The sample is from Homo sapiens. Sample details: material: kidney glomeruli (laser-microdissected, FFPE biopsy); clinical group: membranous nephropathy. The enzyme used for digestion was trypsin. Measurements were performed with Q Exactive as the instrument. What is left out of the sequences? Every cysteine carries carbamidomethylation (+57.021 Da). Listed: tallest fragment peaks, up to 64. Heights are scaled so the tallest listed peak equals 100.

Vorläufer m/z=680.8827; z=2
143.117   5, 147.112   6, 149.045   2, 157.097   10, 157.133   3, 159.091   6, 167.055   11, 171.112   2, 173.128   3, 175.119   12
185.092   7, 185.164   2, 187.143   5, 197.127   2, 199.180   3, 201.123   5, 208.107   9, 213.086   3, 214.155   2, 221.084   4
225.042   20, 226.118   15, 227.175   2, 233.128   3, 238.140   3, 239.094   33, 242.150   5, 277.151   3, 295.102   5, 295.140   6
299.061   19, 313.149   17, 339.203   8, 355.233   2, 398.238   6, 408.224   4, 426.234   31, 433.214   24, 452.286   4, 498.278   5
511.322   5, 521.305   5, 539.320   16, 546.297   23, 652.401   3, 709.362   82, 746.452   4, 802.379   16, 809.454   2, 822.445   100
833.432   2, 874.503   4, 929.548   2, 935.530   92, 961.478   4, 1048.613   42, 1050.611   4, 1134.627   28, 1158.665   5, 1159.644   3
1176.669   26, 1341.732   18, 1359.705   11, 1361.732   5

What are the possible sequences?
{"SPQLLIYLGSNR": 0.99}

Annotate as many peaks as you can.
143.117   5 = internal LG-CO, 147.112   6 = none, 149.045   2 = none, 157.097   10 = a2, 157.133   3 = none, 159.091   6 = none, 167.055   11 = none, 171.112   2 = internal LG, 173.128   3 = none, 175.119   12 = y1
185.092   7 = b2, 185.164   2 = none, 187.143   5 = none, 197.127   2 = none, 199.180   3 = internal LL-CO, 201.123   5 = none, 208.107   9 = none, 213.086   3 = none, 214.155   2 = internal QL-CO, 221.084   4 = none
225.042   20 = none, 226.118   15 = internal PQ, 227.175   2 = internal LL, 233.128   3 = none, 238.140   3 = none, 239.094   33 = none, 242.150   5 = internal QL, 277.151   3 = internal IY, 295.102   5 = none, 295.140   6 = b3-H2O
299.061   19 = none, 313.149   17 = b3, 339.203   8 = internal PQL, 355.233   2 = internal QLL, 398.238   6 = a4, 408.224   4 = b4-H2O, 426.234   31 = b4, 433.214   24 = y4, 452.286   4 = internal PQLL, 498.278   5 = none
511.322   5 = a5, 521.305   5 = b5-H2O, 539.320   16 = b5, 546.297   23 = y5, 652.401   3 = b6, 709.362   82 = y6, 746.452   4 = none, 802.379   16 = none, 809.454   2 = none, 822.445   100 = y7
833.432   2 = none, 874.503   4 = none, 929.548   2 = none, 935.530   92 = y8, 961.478   4 = none, 1048.613   42 = y9, 1050.611   4 = none, 1134.627   28 = none, 1158.665   5 = y10-H2O, 1159.644   3 = y10-NH3
1176.669   26 = y10, 1341.732   18 = none, 1359.705   11 = none, 1361.732   5 = none

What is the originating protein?
Immunoglobulin kappa variable 2D-28 (IGKV2D-28, P01615), residues 68 to 79.